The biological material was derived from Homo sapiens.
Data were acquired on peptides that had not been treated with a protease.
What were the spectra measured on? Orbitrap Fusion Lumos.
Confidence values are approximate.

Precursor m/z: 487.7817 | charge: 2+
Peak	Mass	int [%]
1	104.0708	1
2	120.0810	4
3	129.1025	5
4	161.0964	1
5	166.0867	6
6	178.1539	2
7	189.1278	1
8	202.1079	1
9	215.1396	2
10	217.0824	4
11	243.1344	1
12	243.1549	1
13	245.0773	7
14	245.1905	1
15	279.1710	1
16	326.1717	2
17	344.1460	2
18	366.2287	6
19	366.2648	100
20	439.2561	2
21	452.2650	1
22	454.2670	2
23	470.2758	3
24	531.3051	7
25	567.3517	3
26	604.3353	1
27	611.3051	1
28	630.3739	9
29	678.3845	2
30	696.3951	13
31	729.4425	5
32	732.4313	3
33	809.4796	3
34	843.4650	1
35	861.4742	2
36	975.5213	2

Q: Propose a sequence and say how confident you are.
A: IEKPVEIF
Match confidence: 99%
Not ruled out: none close

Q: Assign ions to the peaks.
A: 166.0867 y1 +F, 279.1710 y2 +I, 604.3353 y5 +PVE, 732.4313 y6 +K, 861.4742 y7 +E, 243.1344 b2 +IE, 567.3517 b5 +KPV, 696.3951 b6 +E, 809.4796 b7 +I, 843.4650 y7-18, 678.3845 b6-18, 215.1396 a2, 120.0810 F immonium

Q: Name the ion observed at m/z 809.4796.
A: For m/z 809.4796, the assignment is b7: the first 7 residues (IEKPVEI), charge 1+.

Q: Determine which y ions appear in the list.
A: y1, y2, y5, y6 and y7.

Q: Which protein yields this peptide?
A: N(6)-adenosine-methyltransferase non-catalytic subunit METTL14 (METTL14, Q9HCE5), residues 324 to 331.